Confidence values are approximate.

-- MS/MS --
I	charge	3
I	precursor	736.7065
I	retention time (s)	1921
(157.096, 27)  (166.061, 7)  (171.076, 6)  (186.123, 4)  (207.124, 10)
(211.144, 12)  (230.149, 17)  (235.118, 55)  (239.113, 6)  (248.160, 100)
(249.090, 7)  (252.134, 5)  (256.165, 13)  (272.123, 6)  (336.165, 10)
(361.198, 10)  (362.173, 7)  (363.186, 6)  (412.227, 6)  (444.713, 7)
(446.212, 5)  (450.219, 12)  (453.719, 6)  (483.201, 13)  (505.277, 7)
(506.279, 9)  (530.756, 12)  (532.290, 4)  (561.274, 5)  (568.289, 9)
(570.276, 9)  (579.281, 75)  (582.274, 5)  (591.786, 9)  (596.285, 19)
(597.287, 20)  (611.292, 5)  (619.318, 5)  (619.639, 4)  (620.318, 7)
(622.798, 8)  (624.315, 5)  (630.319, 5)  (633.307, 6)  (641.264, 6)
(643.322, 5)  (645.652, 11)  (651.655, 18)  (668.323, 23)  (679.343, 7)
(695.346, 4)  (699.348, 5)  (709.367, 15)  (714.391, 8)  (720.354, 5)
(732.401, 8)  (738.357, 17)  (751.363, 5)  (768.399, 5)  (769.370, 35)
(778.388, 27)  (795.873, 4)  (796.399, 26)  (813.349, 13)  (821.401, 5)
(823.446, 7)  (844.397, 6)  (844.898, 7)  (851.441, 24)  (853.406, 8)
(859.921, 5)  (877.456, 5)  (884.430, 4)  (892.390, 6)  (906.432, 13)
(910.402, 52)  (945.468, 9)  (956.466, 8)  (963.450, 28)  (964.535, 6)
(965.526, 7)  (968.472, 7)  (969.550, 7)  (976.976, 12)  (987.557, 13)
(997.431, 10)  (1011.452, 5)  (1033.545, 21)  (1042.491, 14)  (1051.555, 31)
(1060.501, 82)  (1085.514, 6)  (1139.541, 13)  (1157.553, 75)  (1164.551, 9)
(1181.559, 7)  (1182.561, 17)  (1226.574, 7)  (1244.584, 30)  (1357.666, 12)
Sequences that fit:
#1 GVVPHTM[Oxidation]ILSPPGHTAFSDTK, confident
Elemental formula: C98H154N26O30S
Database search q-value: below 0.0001
Protein: Ferredoxin-dependent glutamate synthase (Fjoh_2409, A5FH79)
Position in protein: 265-285
Precursor neutral mass: 2207.098 Da
Peak assignments:
  157.096 b2
  207.124 int PH-CO
  230.149 y2-H2O
  235.118 int PH
  239.113 int HT
  248.160 y2
  249.090 int TM[Oxidation]
  252.134 int PPG
  256.165 b3
  336.165 int PHT
  362.173 int TM[Oxidation]I
  363.186 y3
  444.713 y8-H2O²⁺
  450.219 y4
  453.719 y8²⁺
  483.201 int PHTM[Oxidation]
  530.756 y10²⁺
  561.274 int PPGHTA
  570.276 y11-H2O²⁺
  579.281 y11²⁺
  596.285 int PHTM[Oxidation]I
  597.287 y5
  611.292 int PGHTAF
  622.798 y12²⁺
  651.655 y18³⁺
  668.323 y6
  679.343 y13²⁺
  709.367 int PHTM[Oxidation]IL
  720.354 b7-H2O
  738.357 b7
  751.363 y7-H2O
  769.370 y7
  823.446 a8
  851.441 b8
  859.921 y16²⁺
  906.432 y8
  963.450 y9
  964.535 b9
  968.472 y18-NH3²⁺
  976.976 y18²⁺
  987.557 b10-CH4SO
  1033.545 b10-H2O
  1042.491 y10-H2O
  1051.555 b10
  1060.501 y10
  1139.541 y11-H2O
  1157.553 y11
  1226.574 y12-H2O
  1244.584 y12
  1357.666 y13

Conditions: The sample is from Flavobacterium johnsoniae UW101. Recorded for this sample: strain: UW101; extract: SDS-PAGE gel bands, trypsin digest. The proteins underwent trypsin digestion. MS instrument: Orbitrap Fusion Lumos.